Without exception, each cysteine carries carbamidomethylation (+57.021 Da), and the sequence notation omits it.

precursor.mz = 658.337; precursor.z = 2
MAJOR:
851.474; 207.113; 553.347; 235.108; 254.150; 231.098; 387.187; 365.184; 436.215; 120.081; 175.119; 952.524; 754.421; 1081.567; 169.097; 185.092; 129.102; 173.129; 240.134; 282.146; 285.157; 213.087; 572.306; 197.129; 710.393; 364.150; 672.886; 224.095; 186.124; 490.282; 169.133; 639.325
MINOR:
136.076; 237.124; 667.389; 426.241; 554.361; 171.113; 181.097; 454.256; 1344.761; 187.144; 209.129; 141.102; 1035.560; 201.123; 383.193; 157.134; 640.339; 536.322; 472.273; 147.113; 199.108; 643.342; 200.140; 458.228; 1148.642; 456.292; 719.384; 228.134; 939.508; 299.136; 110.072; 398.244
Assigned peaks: y1 at 175.12; y4 at 456.29; y5 at 553.35; y6 at 667.39; y7 at 754.42; y8 at 851.47; y8^2 at 426.24; y9 at 952.52; y10 at 1081.57; b2 at 235.11; b3 at 364.15; y5-NH3 at 536.32; a2 at 207.11; int TP-CO at 171.11; int TP-H2O at 181.10; int PS at 185.09; int TP at 199.11; int ET-H2O at 213.09; int ET at 231.10; int PSN at 299.14; imm(F) at 120.08
Hits:
#1 SFETPSNPPLAR (99%)
Modified residues: none
Elemental formula: C58H90N16O19
Theoretical neutral mass: 1314.6568 Da
Cleavages seen: 8 of 11
Organism: Homo sapiens
Observed mass: 1314.659 Da
Order not fixed by the main ion series: S1-F2, P9-A11

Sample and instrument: Origin (species): Homo sapiens. Recorded for this sample: material: liver tissue; method: LC-MS/MS, Q Exactive HF. MS2 fragmentation method: HCD.